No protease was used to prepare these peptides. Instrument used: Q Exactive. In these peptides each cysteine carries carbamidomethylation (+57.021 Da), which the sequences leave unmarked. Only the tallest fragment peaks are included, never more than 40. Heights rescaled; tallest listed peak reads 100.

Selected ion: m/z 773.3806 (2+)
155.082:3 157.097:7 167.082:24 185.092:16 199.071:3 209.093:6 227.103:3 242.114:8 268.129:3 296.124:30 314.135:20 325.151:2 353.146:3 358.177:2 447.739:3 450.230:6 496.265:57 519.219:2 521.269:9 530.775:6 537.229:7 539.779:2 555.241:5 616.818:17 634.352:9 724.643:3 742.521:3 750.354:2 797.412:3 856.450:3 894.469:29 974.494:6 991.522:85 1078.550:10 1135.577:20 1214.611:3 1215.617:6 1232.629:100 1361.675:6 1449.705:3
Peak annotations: 450.23 y4, 521.27 y5 +A, 634.35 y6 +L, 797.41 y7 +Y, 894.47 y8 +P, 447.74 y8(2+), 991.52 y9 +P, 496.27 y9(2+), 1078.55 y10 +S, 539.78 y10(2+), 1135.58 y11 +G, 1232.63 y12 +P, 616.82 y12(2+), 1361.68 y13 +E, 185.09 b2 +PS, 314.14 b3 +E, 555.24 b6 +PGS, 974.49 y9-NH3, 530.78 y10-H2O(2+), 1214.61 y12-H2O, 167.08 b2-H2O, 296.12 b3-H2O, 537.23 b6-H2O, 157.10 a2, 155.08 internal PG, 209.09 internal EP-H2O, 227.10 internal EP, 242.11 internal PGS, 358.18 internal PPY
Call: PSEPGSPPYLASTSR (confident, 99%)
Molecular formula: C67H104N18O24 | Share of listed intensity explained: 94% | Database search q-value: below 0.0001 | Species: Mus musculus | Neutral mass: 1544.747 Da